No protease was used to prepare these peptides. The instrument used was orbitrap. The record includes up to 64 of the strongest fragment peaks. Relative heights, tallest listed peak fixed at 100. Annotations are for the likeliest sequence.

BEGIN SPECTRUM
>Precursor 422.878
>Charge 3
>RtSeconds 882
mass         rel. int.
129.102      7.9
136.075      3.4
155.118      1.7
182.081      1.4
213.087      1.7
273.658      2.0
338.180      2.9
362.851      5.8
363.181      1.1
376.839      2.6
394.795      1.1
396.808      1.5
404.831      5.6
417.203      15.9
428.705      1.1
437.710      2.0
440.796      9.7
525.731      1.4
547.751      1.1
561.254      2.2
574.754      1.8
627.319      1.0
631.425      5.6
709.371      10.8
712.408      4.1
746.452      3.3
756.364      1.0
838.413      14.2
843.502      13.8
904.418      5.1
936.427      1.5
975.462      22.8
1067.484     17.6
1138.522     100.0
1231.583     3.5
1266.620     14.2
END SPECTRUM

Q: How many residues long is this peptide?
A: Residues: 10.

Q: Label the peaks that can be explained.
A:
- 182.081: y1 +Y
- 709.371: y5
- 838.413: y6 +E
- 1067.484: y8 +ND
- 1138.522: y9 +A
- 525.731: y8-NH3²⁺
- 561.254: y9-NH3²⁺
- 417.203: prec-NH3³⁺
- 1266.620: prec
- 136.075: immonium Y

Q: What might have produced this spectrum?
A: KANDENRRTY [0.99]